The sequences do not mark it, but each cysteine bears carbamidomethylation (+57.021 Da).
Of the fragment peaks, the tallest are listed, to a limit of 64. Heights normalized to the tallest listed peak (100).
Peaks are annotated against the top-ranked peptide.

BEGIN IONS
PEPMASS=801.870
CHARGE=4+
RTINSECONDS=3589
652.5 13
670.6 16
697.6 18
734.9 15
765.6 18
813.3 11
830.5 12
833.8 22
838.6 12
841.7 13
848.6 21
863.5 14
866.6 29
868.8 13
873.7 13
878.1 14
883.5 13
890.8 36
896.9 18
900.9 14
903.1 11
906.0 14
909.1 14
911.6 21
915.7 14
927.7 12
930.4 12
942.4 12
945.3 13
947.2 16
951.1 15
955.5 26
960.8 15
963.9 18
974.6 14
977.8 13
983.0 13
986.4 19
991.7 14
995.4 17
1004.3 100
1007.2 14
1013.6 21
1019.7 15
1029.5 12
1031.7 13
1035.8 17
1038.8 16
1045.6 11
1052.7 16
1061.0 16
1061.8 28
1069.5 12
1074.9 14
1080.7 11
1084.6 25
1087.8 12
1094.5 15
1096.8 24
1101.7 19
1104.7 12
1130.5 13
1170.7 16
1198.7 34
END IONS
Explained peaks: 652.5 = b6, 765.6 = b7, 866.6 = b8, 890.8 = y17 2+, 955.5 = y18 2+, 1004.3 = y19 2+, 1013.6 = b9, 1035.8 = y10, 1084.6 = b10, 1096.8 = y21 2+, 1198.7 = b11
Leading candidate: SRGFGFITFANPENASDAMRAMNGESVDGR
Assignment confidence: firm
Modified residues: none | Elemental formula: C134H206N42O46S2 | Calculated mass: 3203.4513 Da | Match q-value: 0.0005 | Source protein: RNA-binding protein 3 (LOC110081131, A0A6J0TXJ0) | Taxon: Pogona vitticeps | Precursor neutral mass: 3203.451 Da | Stretches of unproven order: S1-F6, N14-R20, A21-R30

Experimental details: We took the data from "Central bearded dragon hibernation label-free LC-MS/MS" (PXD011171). This one is from Pogona vitticeps. The study profiles transcriptome and proteome changes across the hibernation season in a reptile, the central bearded dragon. Brain, heart and skeletal muscle were taken from three male animals per time point; proteomics compared late hibernation with 2 months post-arousal using label-free quantification. Digest: trypsin. The spectra were recorded on Orbitrap Fusion Lumos. Low-resolution MS/MS; allow 0.5 m/z on fragment masses.